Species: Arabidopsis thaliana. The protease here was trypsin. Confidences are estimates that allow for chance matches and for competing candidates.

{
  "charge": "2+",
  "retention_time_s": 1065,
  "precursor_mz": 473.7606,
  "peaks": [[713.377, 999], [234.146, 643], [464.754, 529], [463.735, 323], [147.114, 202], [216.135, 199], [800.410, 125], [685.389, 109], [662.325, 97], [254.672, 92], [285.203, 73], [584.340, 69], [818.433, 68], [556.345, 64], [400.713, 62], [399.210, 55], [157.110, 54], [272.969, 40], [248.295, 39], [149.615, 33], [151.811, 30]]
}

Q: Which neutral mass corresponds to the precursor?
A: With 1.00728 as the proton mass, (m/z − 1.00728) × 2 = 945.507 Da.

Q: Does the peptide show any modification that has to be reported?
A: No, none.

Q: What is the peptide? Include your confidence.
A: RKPMAESK - 95%

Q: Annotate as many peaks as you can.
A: 147.114 y1; 216.135 y2-18; 234.146 y2; 285.203 b2; 400.713 b7^2+; 464.754 precursor-18^2+; 556.345 a5; 584.340 b5; 662.325 y6; 685.389 a6; 713.377 b6; 800.410 b7

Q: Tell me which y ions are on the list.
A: y1, y2 and y6.